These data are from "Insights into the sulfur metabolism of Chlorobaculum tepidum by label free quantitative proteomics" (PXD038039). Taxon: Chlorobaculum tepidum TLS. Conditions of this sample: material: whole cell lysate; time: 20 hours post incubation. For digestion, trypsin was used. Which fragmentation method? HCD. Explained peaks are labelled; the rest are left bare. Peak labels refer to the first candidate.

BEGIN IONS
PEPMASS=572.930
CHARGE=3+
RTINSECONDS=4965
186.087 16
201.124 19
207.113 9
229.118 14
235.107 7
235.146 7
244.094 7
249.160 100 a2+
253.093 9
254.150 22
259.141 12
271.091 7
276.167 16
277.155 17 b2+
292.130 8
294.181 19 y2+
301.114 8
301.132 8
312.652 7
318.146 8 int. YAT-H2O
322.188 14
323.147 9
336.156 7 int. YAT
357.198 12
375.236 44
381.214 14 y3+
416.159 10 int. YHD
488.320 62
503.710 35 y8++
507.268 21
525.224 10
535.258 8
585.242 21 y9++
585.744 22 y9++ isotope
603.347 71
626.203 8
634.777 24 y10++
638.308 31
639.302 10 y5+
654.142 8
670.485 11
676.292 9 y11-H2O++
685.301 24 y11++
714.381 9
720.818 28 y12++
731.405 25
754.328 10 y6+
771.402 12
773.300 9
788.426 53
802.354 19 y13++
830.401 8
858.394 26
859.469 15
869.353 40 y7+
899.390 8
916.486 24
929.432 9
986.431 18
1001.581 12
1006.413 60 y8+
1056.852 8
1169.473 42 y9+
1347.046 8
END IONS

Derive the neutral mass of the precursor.
The m/z less the proton mass (1.00728), all multiplied by 3, is 1715.768 Da.

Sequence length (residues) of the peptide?
14 amino acid residues.

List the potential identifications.
LYATVYHDDEESFK (prob. 0.99)
Likely co-fragmented peptide: IAHNAMYGAGQDIVTR (3+), giving y2+ = 276.167, b3+ = 322.188, y3+ = 375.236, y4+ = 488.320, b5+ = 507.268, y5+ = 603.347, b6+ = 638.308, y6+ = 731.405, y7+ = 788.426, b8+ = 858.394, y8+ = 859.469, y9+ = 916.486, b9+ = 929.432